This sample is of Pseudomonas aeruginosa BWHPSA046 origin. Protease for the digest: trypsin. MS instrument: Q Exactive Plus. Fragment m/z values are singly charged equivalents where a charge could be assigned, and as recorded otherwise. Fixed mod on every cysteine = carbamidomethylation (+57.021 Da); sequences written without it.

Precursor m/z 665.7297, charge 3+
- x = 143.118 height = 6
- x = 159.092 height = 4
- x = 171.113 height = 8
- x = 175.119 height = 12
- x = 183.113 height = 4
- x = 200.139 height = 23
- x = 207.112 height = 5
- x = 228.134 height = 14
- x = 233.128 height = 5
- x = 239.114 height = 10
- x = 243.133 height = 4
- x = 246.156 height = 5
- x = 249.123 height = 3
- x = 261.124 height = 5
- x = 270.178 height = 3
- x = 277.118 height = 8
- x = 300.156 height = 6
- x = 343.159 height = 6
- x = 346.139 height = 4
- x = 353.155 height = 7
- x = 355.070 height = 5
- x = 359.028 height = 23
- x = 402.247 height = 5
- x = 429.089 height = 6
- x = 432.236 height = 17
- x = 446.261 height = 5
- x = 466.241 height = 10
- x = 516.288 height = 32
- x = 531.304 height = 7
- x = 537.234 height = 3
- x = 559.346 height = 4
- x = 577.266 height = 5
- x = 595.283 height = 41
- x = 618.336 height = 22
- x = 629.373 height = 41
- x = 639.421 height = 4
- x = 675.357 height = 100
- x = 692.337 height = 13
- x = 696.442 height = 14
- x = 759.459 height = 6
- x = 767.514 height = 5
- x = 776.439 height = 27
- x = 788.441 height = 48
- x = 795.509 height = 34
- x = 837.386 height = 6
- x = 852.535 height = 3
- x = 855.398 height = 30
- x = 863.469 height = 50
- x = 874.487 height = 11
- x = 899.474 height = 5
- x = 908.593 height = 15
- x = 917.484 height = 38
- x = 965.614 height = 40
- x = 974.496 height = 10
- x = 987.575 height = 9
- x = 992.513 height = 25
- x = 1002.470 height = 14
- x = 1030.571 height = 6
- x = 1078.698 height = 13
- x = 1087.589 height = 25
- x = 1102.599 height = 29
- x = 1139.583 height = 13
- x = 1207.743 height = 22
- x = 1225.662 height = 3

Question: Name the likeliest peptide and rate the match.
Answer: KLGVIGAGVIGLELGSVWAR [very strong]

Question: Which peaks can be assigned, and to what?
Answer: {"675.36": "y6", "788.44": "y7", "965.61": "b11", "917.48": "y8", "795.51": "b9", "1087.59": "y10", "1207.74": "b13", "618.34": "y5", "432.24": "y3", "908.59": "b10", "696.44": "b8", "228.13": "int. AGV", "1078.70": "b12", "175.12": "y1", "171.11": "int. LG", "531.30": "y4", "1030.57": "y9", "300.16": "int. GLE", "143.12": "int. LG-CO", "246.16": "y2", "899.47": "y8-H2O", "767.51": "a9", "639.42": "b7", "243.13": "int. LE", "159.09": "immonium W", "270.18": "int. LGV"}

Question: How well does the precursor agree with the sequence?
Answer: The error is -0.2 ppm, given a calculated m/z of 665.7298.

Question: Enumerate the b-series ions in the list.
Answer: b7, b8, b9, b10, b11, b12 and b13.

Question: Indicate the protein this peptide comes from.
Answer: Dihydrolipoyl dehydrogenase (lpdG, Q9I3D1), residues 183 to 202.